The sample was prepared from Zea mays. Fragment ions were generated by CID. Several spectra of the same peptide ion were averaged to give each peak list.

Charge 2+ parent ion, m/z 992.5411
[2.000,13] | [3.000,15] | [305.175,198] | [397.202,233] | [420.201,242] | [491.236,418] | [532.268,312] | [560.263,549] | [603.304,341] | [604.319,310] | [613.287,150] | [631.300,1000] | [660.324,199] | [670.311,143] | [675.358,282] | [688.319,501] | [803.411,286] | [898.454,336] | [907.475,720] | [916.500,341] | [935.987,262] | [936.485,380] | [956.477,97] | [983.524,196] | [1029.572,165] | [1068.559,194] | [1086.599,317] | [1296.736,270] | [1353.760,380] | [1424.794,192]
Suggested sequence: IGPEYAGPLGLLQAIADGTK (confidence 99%)
Modified residues: none
Matched intensity: 99%
Protein: NAD(P)H-quinone oxidoreductase subunit 1, chloroplastic (ndhA, P25706)
Position in protein: 61-80
Residues the ladder does not order: P3-E4, P8-L9, G18-K20
Marked peaks: y3 (305.175); y4 (420.201); y5 (491.236); y6 (604.319); y7 (675.358); y8 (803.411); y9 (916.500); y10 (1029.572); y11 (1086.599); y13 (1296.736); y14 (1353.760); y15 (1424.794); y18 2+ (907.475); y19 2+ (935.987); b4 (397.202); b5 (560.263); b6 (631.300); b7 (688.319); b9 (898.454); b11 (1068.559); b6-H2O (613.287); b7-H2O (670.311); a5 (532.268); a6 (603.304); a7 (660.324); parent-H2O 2+ (983.524); y19 2+ M+1 (936.485)